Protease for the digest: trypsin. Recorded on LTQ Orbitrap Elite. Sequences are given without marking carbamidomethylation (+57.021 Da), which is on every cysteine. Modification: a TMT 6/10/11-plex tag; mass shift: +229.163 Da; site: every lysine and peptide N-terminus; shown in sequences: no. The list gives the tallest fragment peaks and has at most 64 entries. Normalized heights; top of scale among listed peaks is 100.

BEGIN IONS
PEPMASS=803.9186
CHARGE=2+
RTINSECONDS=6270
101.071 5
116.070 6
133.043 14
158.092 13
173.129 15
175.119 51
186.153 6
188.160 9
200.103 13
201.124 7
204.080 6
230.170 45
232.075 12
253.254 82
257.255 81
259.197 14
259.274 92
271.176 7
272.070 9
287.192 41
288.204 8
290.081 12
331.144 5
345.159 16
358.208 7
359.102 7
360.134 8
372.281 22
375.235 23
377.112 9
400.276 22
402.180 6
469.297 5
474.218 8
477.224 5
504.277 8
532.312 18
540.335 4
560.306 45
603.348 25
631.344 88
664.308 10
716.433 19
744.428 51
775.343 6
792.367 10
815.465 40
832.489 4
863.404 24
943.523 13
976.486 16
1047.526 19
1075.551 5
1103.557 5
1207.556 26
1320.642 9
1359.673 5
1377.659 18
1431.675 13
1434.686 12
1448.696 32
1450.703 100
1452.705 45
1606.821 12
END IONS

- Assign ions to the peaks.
  175.119 y1, 288.204 y2, 375.235 y3, 504.277 y4, 664.308 y5, 792.367 y6, 863.404 y7, 976.486 y8, 1047.526 y9, 1207.556 y10, 1320.642 y11, 287.192 b1, 400.276 b2, 560.306 b3, 631.344 b4, 744.428 b5, 815.465 b6, 943.523 b7, 1103.557 b8, 158.092 y1-NH3, 271.176 y2-NH3, 358.208 y3-NH3, 775.343 y6-NH3, 259.197 a1, 372.281 a2, 532.312 a3, 603.348 a4, 716.433 a5, 1606.821 precursor, 173.129 int. SL-CO, 200.103 int. AQ, 201.124 int. SL, 204.080 int. CA-CO, 232.075 int. CA, 272.070 int. CE-H2O, 290.081 int. CE, 345.159 int. LCA, 359.102 int. CES-H2O, 360.134 int. AQC, 377.112 int. CES, 101.071 Q immonium, 133.043 C(cam) immonium, 230.170 whole tag

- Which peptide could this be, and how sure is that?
  GLCAIAQCESLR (99%)

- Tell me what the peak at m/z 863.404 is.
  The peak at m/z 863.404 is y7: the last 7 residues (AQCESLR), charge 1+.

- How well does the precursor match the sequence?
  The deviation from the calculated m/z of 803.9158 is +3.5 ppm.

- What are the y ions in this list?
  y1, y2, y3, y4, y5, y6, y7, y8, y9, y10 and y11.